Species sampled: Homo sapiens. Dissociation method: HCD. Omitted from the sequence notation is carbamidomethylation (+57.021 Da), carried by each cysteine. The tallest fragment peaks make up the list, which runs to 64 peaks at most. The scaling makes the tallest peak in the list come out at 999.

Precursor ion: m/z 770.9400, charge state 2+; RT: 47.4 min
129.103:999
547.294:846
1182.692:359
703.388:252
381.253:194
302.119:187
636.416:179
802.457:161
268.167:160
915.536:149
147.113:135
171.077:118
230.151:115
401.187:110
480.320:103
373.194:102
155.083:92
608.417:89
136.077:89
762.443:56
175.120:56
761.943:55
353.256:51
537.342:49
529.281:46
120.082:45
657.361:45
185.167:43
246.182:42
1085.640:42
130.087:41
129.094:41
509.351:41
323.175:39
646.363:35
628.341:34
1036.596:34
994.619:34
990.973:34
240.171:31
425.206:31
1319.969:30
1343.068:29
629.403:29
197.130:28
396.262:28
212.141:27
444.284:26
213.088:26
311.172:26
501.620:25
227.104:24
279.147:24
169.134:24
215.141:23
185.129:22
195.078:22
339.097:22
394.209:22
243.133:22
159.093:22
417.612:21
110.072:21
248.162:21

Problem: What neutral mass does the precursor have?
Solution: It is 1539.865 Da, since (m/z − 1.00728) × 2 gives that value.

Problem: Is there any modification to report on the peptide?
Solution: Yes, the peptide has oxidation on M13.

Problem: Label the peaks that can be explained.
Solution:
147.113,y1
246.182,y2
547.294,y5
646.363,y6
703.388,y7
802.457,y8
915.536,y9
1085.640,y11
1182.692,y12
129.103,y1-H2O
130.087,y1-NH3
213.088,b2-H2O
761.943,precursor-H2O²⁺
268.167,PGL internal
302.119,PGM[Oxidation] internal
311.172,GVPG internal
381.253,PGLL internal
396.262,KPGL internal
401.187,VPGM[Oxidation] internal
480.320,PGLLV internal
537.342,PGLLVG internal
762.443,precursor-H2O²⁺ iso1

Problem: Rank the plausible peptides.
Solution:
- ETKPGLLVGVPGM[Oxidation]VK [0.90]

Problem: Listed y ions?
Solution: y1, y2, y5, y6, y7, y8, y9, y11 and y12.